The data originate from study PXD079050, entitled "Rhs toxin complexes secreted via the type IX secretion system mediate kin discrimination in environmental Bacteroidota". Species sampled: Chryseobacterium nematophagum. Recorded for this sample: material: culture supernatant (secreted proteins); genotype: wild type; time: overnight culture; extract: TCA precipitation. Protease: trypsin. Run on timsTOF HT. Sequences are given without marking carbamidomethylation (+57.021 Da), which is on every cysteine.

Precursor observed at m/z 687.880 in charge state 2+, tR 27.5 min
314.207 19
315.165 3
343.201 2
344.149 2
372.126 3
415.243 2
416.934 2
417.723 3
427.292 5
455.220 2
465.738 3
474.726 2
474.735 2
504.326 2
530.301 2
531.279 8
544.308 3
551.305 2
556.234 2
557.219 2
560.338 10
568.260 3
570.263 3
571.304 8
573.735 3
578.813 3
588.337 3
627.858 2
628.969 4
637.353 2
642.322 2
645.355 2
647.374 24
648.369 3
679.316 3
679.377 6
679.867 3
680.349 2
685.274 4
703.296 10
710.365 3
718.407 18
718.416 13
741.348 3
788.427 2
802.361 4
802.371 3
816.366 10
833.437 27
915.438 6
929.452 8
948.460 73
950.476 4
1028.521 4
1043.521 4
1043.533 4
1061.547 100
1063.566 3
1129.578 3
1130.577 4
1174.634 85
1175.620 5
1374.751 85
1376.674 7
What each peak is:
- 560.338: y5
- 647.374: y6
- 718.407: y7
- 833.437: y8
- 948.460: y9
- 474.735: y9²⁺
- 1061.547: y10
- 531.279: y10²⁺
- 1174.634: y11
- 314.207: b3
- 427.292: b4
- 1129.578: b11
- 465.738: y9-H2O²⁺
- 1043.533: y10-H2O
- 578.813: y11-H2O²⁺
- 710.365: b7-H2O
- 1374.751: precursor
- 315.165: int(GKQ(+0.98))
- 1130.577: b11 M+1
Candidate peptides:
#1 SIIIN(+0.98)DASGKQ(+0.98)VK (99%)
Calculated mass: 1373.7402 Da; Share of listed intensity explained: 73%; Bond coverage: 8 of 12; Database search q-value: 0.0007; From protein: T9SS C-terminal target domain-containing protein (D1632_13480, A0A3M7L7M7); Position in protein: 863-875; Species: Chryseobacterium nematophagum; Observed mass: 1373.745 Da